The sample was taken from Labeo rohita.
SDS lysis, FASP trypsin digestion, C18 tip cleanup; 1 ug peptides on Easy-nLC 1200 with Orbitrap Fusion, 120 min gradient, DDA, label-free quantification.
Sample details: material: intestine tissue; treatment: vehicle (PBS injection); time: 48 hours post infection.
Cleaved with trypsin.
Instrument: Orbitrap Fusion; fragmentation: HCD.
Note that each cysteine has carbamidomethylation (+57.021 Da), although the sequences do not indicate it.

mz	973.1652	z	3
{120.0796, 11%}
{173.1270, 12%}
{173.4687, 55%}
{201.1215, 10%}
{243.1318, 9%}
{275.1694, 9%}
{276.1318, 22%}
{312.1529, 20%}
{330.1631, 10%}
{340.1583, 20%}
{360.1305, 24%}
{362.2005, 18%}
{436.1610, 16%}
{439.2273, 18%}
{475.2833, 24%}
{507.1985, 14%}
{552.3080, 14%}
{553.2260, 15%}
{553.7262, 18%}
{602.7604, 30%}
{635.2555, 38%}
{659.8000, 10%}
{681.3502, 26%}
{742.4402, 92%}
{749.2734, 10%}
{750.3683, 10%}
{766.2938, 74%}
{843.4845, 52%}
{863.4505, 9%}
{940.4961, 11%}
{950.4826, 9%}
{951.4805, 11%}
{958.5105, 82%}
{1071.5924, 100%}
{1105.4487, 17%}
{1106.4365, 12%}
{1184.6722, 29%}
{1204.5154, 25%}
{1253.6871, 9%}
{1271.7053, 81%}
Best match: FQCAQMPNQVLESISIIDTPGILSGAK
Confidence: 99%
Competing matches: none found
Modified residues: only the fixed ones
Formula: C127H209N33O41S2
Error: +0.4 ppm
Bonds covered: 16 of 26
Source protein: EH domain-containing protein 2 (H4Q32_014268, A0ABQ8LTC3)
Precursor neutral mass: 2916.474 Da
Order not fixed by the main ion series: F1-Q2, P7-Q9, L11-I14, P20-I22, G25-K27
Peak annotations:
ion	m/z
immonium F	120.0796
y2-NH3	201.1215
internal LE	243.1318
y3	275.1694
b2	276.1318
internal LES-H2O	312.1529
internal LES	330.1631
internal PNQ	340.1583
internal QCA	360.1305
y4	362.2005
b3	436.1610
internal PNQV	439.2273
y5	475.2833
b4	507.1985
internal PNQVL	552.3080
b5	635.2555
internal PNQVLE	681.3502
y8	742.4402
b6-NH3	749.2734
b6	766.2938
y9	843.4845
y10-H2O	940.4961
y10	958.5105
y11	1071.5924
b9	1105.4487
y12	1184.6722
b10	1204.5154
y13-H2O	1253.6871
y13	1271.7053